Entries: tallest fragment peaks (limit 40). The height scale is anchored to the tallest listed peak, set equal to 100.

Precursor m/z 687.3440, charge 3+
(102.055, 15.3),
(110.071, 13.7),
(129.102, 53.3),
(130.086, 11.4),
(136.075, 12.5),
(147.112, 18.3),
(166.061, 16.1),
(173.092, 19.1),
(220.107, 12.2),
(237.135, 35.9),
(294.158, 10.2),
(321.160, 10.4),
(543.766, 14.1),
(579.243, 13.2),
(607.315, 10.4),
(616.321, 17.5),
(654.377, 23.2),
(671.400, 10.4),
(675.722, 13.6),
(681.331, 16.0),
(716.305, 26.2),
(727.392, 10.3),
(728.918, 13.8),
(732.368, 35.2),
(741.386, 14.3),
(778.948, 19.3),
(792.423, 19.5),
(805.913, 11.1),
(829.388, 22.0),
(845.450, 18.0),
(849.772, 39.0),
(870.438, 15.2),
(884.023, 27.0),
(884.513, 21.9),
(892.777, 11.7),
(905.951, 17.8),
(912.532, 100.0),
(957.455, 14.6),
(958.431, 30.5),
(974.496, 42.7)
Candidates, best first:
  AFRDLELEKELHEEACK: 99%
Modifications: none | Molecular formula: C89H142N24O30S | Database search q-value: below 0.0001 | Taxon: Akkermansia muciniphila
Marked peaks: imm. E (102.055); imm. H (110.071); y1-H2O (129.102); y1-NH3 (130.086); y1 (147.112); y3 (321.160); y9 2+ (543.766); y5 (579.243); b10-H2O 2+ (607.315); b10 2+ (616.321); y6 (716.305); b6 (732.368); b12 2+ (741.386); b13 2+ (805.913); y7 (829.388); b7 (845.450); b14 2+ (870.438); b15 2+ (905.951); b16 2+ (957.455); y8 (958.431); b8 (974.496)

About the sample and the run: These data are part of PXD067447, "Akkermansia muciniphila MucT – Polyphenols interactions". Organism: Akkermansia muciniphila ATCC BAA-835. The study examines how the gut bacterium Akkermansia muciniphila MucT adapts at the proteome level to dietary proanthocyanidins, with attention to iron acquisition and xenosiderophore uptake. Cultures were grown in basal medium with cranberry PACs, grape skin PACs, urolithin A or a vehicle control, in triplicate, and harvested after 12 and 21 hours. Recorded for this sample: strain: MucT (ATCC BAA-835); material: cells; medium: basal medium; treatment: vehicle control; time: 12 h. The peptides come from proteins digested with trypsin. Instrument: Orbitrap Exploris 480; fragmentation: HCD.